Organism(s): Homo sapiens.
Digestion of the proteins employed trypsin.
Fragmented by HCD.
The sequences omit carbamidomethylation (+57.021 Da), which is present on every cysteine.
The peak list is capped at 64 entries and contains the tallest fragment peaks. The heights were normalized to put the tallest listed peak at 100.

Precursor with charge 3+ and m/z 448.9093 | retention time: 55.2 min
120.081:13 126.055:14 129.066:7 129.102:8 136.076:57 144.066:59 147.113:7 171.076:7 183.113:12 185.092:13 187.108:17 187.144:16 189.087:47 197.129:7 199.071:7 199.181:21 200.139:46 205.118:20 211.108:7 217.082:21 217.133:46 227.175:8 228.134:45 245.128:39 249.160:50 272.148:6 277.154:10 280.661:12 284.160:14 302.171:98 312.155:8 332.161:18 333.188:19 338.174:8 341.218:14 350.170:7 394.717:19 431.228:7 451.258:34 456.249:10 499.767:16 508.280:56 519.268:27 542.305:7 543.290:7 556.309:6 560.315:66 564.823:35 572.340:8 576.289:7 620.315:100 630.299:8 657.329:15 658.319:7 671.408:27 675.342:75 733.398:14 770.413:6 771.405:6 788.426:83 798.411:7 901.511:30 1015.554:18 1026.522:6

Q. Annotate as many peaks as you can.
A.
- 129.102: y1-H2O
- 147.113: y1
- 189.087: a2
- 199.071: b2-H2O
- 199.181: internal LL-CO
- 200.139: internal IN-CO
- 217.082: b2
- 227.175: internal LL
- 228.134: internal IN
- 272.148: y4-NH3 2+
- 280.661: y4 2+
- 302.171: a3
- 312.155: b3-H2O
- 338.174: y5 2+
- 341.218: internal INL
- 394.717: y6 2+
- 451.258: y7 2+
- 456.249: internal NLLD
- 499.767: y8-NH3 2+
- 508.280: y8 2+
- 542.305: y4-H2O
- 543.290: y4-NH3
- 556.309: y9-NH3 2+
- 560.315: y4
- 564.823: y9 2+
- 657.329: y5-H2O
- 658.319: y5-NH3
- 675.342: y5
- 770.413: y6-H2O
- 771.405: y6-NH3
- 788.426: y6
- 901.511: y7
- 1015.554: y8

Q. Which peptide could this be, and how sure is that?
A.
1. DTINLLDQREK (99%)

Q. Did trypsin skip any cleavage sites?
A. The sequence shows 1: after R9.

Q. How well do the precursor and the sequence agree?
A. The calculated m/z is 448.9088, so the error is +1.2 ppm.

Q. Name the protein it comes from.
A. Golgi membrane protein 1 (GOLM1, Q8NBJ4), residues 386 to 396.

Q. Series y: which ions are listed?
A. y1, y4, y5, y6, y7, y8 and y9.